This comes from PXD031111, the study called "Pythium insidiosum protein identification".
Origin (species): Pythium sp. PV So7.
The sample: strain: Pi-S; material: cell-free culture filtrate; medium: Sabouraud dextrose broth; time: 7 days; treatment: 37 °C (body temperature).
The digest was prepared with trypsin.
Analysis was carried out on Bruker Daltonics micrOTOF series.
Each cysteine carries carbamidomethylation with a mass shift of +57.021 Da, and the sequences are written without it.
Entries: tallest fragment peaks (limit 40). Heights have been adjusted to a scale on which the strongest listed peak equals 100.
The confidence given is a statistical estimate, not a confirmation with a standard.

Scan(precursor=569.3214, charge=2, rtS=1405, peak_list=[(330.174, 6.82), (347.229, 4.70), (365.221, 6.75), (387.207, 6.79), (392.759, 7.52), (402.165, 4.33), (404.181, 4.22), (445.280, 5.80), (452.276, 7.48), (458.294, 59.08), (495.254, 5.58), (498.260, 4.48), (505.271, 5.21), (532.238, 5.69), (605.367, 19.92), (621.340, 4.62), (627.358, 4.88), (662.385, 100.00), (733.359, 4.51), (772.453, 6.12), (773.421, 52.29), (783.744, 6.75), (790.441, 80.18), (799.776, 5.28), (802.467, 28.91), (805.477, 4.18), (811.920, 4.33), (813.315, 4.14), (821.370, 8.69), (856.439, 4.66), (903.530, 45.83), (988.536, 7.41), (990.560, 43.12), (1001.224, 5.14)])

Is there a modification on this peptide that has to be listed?
None to report.

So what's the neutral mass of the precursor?
Neutral mass = 2 × (m/z − 1.00728) = 1136.628 Da.

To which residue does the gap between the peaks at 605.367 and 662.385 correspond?
Subtraction gives 57.018, which matches the residue mass of glycine (G) (57.021).

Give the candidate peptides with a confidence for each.
FSIQGFPTLK
Match confidence: 0.99

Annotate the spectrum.
387.207: y7-17^2+, 452.276: y8^2+, 458.294: y4, 605.367: y5, 662.385: y6, 773.421: y7-17, 790.441: y7, 903.530: y8, 990.560: y9

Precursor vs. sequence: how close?
m/z calculated: 569.3188. Resulting error: +4.6 ppm.

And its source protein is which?
Protein disulfide-isomerase (Poli38472_013473, A0A8K1C7E5, Pythium oligandrum), residues 99 to 108 (other genes whose proteins hold it: 1).

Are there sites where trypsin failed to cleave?
There are none.

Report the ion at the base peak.
The identity of the m/z 662.385 peak is y6: the last 6 residues (GFPTLK), charge 1+.